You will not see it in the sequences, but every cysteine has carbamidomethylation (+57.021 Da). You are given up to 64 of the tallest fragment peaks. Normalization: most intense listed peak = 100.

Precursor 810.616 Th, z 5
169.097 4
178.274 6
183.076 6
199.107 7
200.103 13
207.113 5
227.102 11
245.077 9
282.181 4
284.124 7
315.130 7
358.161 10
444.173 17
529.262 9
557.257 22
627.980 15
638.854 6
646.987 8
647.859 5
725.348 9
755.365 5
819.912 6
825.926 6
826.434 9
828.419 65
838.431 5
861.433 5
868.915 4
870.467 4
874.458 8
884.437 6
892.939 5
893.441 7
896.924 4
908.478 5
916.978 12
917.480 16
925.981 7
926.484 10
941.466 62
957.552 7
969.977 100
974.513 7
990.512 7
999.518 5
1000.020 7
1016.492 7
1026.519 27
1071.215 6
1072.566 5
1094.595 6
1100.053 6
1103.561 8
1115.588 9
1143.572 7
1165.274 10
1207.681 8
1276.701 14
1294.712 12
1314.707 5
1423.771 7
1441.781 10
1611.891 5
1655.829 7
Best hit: AQDEIPALSVSRPQTGLSFLGPEPEDLEDLYSRYKK, probability 90%
Formula: C180H282N46O60; Intensity explained: 76%; Protein: 26S proteasome regulatory subunit 6B (PSMC4, P43686); Taxon: Homo sapiens; Precursor neutral mass: 4048.044 Da
Ion assignments: 169.097 int PA, 183.076 b2-NH3, 199.107 int PE-CO, 200.103 b2, 227.102 int PE, 245.077 int DE, 282.181 int IPA, 284.124 int GPE, 315.130 b3, 358.161 int DEI, 444.173 b4, 529.262 a5, 557.257 b5, 627.980 y15 3+, 646.987 y16 3+, 725.348 b7, 819.912 y13-NH3 2+, 825.926 b16 2+, 826.434 b16 2+ isotope, 828.419 y13 2+, 838.431 b8, 892.939 y14 2+, 893.441 y14 2+ isotope, 916.978 b18-H2O 2+, 917.480 b18-NH3 2+, 925.981 b18 2+, 926.484 b18 2+ isotope, 941.466 y15 2+, 957.552 y7, 969.977 y16 2+, 990.512 b19-H2O 2+, 999.518 b19 2+, 1000.020 b19 2+ isotope, 1026.519 y17 2+, 1071.215 y28 3+, 1100.053 y18 2+, 1143.572 y19 2+, 1314.707 y10, 1655.829 y13

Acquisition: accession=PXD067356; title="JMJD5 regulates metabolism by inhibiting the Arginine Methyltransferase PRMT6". Species in the dataset: Homo sapiens and Mus musculus. Conditions of this sample: genotype: JMJD5 catalytically dead mutant. Protease: trypsin. The measurements used Orbitrap Fusion Lumos as the mass spectrometer and HCD for fragmentation.